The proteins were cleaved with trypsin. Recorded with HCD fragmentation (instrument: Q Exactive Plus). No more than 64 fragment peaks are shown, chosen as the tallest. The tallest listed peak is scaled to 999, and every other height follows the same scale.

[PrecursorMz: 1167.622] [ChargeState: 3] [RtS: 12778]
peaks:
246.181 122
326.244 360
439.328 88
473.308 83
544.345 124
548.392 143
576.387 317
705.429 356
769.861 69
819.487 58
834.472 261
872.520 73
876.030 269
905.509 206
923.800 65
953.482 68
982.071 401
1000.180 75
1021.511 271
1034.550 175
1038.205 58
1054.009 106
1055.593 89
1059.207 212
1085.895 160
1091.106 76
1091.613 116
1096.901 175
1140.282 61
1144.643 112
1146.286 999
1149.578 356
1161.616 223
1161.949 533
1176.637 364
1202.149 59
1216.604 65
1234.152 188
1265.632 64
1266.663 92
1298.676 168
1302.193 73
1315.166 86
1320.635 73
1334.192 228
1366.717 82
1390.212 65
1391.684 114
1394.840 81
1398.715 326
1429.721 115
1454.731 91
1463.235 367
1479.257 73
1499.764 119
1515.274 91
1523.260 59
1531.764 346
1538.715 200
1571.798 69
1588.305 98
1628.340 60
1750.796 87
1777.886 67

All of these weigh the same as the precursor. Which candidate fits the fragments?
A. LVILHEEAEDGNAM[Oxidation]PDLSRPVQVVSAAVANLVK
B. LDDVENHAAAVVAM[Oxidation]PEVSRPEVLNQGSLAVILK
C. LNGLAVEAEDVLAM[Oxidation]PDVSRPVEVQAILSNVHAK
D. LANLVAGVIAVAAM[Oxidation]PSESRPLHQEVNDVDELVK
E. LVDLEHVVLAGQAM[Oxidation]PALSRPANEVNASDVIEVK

Which one? A, LVILHEEAEDGNAM[Oxidation]PDLSRPVQVVSAAVANLVK. Matched b and y ions stand at 38 for A, 1 for B, 0 for C, 3 for D and 4 for E.

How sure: 0.99
Peak annotations:
precursor-CH4SO³⁺: 1146.286
precursor-NH3³⁺: 1161.949
y19²⁺: 982.071
y28²⁺: 1463.235
y23²⁺: 1176.637
b3: 326.244
b10: 1149.578
b6: 705.429
y29²⁺: 1531.764
y27²⁺: 1398.715
b5: 576.387
y17²⁺: 876.030
b7: 834.472
y26²⁺: 1334.192
precursor-H2O³⁺: 1161.616
y30³⁺: 1059.207
b8: 905.509
b14: 1538.715
y24²⁺: 1234.152
b9: 1034.550
y31³⁺: 1096.901
y25²⁺: 1298.676
a5: 548.392
y5: 544.345
y2: 246.181
y29-CH4SO²⁺: 1499.764
y21²⁺ isotope: 1091.613
b27²⁺: 1429.721
b13: 1391.684
y23-CH4SO²⁺: 1144.643
b19²⁺: 1054.009
y30²⁺: 1588.305
y28-NH3²⁺: 1454.731
y20²⁺: 1055.593
b4: 439.328
b16: 1750.796
b24²⁺: 1315.166
y4: 473.308
y27-CH4SO²⁺: 1366.717
y14: 1394.840
y21²⁺: 1091.106
y9: 872.520
b12: 1320.635
b28²⁺: 1479.257
y26-CH4SO²⁺: 1302.193
b30²⁺: 1571.798
b14²⁺: 769.861
y27-NH3²⁺: 1390.212
b23²⁺: 1265.632
b31²⁺: 1628.340
y24-CH4SO²⁺: 1202.149
y29-NH3²⁺: 1523.260
y16²⁺: 819.487